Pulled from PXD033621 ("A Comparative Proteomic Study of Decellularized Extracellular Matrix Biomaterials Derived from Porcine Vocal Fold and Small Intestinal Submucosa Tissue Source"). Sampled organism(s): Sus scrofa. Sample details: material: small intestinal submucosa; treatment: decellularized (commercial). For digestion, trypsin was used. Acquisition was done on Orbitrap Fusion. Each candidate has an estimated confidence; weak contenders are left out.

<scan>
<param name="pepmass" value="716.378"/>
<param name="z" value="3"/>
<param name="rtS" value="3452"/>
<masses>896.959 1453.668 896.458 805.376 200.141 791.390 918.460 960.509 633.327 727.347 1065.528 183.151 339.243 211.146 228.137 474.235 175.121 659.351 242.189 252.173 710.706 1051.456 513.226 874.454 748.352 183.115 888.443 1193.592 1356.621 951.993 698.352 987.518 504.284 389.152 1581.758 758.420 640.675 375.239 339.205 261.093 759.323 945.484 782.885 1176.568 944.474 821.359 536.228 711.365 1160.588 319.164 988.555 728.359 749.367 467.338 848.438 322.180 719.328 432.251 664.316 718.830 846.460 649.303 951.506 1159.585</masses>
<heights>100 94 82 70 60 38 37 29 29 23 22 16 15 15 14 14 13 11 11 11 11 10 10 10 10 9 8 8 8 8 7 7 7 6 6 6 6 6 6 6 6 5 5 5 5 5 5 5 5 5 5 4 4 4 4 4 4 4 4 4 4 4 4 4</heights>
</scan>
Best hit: NLKPIKPM[+31.9898]QFLGDEETVR (90%)
Molecular formula: C94H155N25O30S
Theoretical neutral mass: 2146.1092 Da
Share of listed intensity explained: 80%
Cleavages seen: 14 of 17
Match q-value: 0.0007
Source protein: Phosphoglycerate mutase (PGAM1, A0A8D0Z3F2)
Peaks accounted for: y1+ (175.121), y3+ (375.239), y4+ (504.284), y5+ (633.327), y6+ (748.352), y7+ (805.376), y8+ (918.460), y9+ (1065.528), y10+ (1193.592), y11+ (1356.621), y12+ (1453.668), y12++ (727.347), y13++ (791.390), y15++ (896.458), y16++ (960.509), y16+++ (640.675), b2+ (228.137), y10-NH3+ (1176.568), y12-NH3++ (718.830), y16-H2O++ (951.506), y16-NH3++ (951.993), b3-NH3+ (339.205), a2+ (200.141), prec-NH3+++ (710.706), PI-CO internal (183.151), PI internal (211.146), LK internal (242.189), PM[+31.9898] internal (261.093), LKP internal (339.243), PM[+31.9898]Q internal (389.152), KPIK internal (467.338), PM[+31.9898]QFL internal (649.303), y12-NH3++ isotope (719.328), y15++ isotope (896.959)